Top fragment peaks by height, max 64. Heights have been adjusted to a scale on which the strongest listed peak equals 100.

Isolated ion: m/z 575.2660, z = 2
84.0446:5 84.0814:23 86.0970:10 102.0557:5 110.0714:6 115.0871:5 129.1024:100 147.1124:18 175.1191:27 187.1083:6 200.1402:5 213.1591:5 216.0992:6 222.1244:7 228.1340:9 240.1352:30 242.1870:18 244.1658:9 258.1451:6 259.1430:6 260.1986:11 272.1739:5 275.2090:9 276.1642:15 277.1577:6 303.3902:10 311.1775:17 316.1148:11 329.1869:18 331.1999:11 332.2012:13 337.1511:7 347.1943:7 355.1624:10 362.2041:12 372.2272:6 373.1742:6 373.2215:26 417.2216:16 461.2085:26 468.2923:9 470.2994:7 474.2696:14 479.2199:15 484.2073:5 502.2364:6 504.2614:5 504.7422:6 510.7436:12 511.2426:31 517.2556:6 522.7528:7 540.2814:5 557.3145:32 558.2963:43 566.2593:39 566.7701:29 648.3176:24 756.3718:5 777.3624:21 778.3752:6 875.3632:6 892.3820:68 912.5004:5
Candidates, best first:
- EKDEC(pam)TPTR, good
Modifications: propionamide on C5; Intensity explained: 37%; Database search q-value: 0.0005; Protein match: U2 snRNP-associated SURP motif-containing protein (U2SURP, O15042); Location: 914-922; Organism: Homo sapiens; Precursor neutral mass: 1148.517 Da; Order not shown by the fragments: none
Explained peaks: imm(E-18) 84.0446 | imm(K-17) 84.0814 | a1 102.0557 | y1 175.1191 | b2-18 240.1352 | b2 258.1451 | y2-17 259.1430 | y2 276.1642 | b3-18 355.1624 | b3 373.1742 | y3 373.2215 | y4 474.2696 | b4-18 484.2073 | y8-17(2+) 502.2364 | y8(2+) 510.7436 | prec-18(2+) 566.2593 | y5 648.3176 | y6 777.3624 | y7-17 875.3632 | y7 892.3820

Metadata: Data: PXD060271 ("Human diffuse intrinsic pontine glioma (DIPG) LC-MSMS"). This sample is of Homo sapiens origin. Whole cell lysates pulled down with anti-Flag affinity gel; eluates run on SDS-PAGE, Coomassie-stained, all bands excised and in-gel digested; LC-MS/MS on Q Exactive HF; proteins searched against human UniProt at 1% FDR. Conditions of this sample: material: cells; extract: anti-Flag immunoprecipitation. Digest: trypsin. Acquisition details: instrument Q Exactive HF, fragmentation HCD.